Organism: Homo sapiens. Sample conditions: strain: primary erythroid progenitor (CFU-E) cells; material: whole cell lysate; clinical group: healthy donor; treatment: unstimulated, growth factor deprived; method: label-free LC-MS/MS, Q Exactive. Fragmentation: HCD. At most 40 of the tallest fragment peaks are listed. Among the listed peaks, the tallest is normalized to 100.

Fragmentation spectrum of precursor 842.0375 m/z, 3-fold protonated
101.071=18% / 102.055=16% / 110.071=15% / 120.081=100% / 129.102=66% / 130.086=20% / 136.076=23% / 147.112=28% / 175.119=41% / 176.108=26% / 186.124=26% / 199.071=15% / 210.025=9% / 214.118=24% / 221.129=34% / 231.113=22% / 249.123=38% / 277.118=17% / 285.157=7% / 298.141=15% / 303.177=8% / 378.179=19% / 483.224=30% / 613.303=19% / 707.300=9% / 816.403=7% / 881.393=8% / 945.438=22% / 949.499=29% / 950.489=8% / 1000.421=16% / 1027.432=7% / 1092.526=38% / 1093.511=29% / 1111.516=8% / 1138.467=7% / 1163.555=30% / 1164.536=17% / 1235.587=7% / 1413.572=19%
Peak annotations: 175.119 = y1 | 303.177 = y2 | 613.303 = y4 | 1413.572 = y11 | 707.300 = y11++ | 1000.421 = y17++ | 249.123 = b2 | 1111.516 = b10 | 231.113 = b2-H2O | 378.179 = b3-H2O | 1093.511 = b10-H2O | 221.129 = a2 | 186.124 = internal GK | 277.118 = internal FE | 101.071 = imm(Q) | 102.055 = imm(E) | 120.081 = imm(F) | 136.076 = imm(Y)
Best hit: FTFEGETGKNPDEEDNTFYQR
Probability: 0.90
Molecular formula: C110H154N28O41
Calculated monoisotopic mass: 2523.0826 Da
Intensity explained: 51%
Taxon: Homo sapiens
Residues the ladder does not order: F1-T2, F3-E4, G5-N10, P11-T17, F18-Y19